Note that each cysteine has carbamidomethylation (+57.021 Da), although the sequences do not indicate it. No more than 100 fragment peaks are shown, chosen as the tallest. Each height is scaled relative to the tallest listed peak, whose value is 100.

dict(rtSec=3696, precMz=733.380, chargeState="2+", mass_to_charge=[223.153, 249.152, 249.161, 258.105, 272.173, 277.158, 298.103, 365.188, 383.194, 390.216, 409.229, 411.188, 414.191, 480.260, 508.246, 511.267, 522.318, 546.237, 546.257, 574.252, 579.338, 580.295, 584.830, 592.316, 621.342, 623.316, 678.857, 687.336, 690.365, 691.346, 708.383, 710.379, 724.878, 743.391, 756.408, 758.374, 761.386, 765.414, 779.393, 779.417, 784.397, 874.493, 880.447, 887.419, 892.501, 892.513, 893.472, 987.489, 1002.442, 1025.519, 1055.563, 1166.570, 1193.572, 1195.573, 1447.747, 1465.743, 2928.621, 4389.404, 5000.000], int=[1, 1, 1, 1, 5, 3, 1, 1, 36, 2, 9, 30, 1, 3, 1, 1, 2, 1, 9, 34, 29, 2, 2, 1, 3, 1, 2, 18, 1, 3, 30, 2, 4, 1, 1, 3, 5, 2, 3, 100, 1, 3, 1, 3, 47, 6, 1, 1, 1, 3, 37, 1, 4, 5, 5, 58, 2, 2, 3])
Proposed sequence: (-17.03)-QADLYIAEGLHPR
P(correct): 99%
PTMs: cyclisation to pyroglutamate on the N-terminus
Matched intensity: 86%
Cleavages seen: 9 of 12
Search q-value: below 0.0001
Protein match: T-complex protein 1 subunit zeta (XAT740_LOCUS18809, A0A814PSL4)
Protein positions: 105-117
Order taken from the database: Q1-D3, P12-R13
Peaks accounted for:
ion	m/z
y2+	272.173
y3+	409.229
y4+	522.318
y5+	579.338
y6+	708.383
y7+	779.417
y7++	390.216
y8+	892.501
y9+	1055.563
y10++	584.830
b3+	298.103
b4+	411.188
b5+	574.252
b6+	687.336
b7+	758.374
b8+	887.419
y6-H2O+	690.365
y6-NH3+	691.346
y8-H2O+	874.493
a4+	383.194
a5+	546.257
prec+	1465.743
int LY-CO	249.161
int LY	277.158

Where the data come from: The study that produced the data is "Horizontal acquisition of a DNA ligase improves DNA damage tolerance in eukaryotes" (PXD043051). Organism(s): Adineta vaga. The digest was prepared with trypsin. Instrument | timsTOF Pro.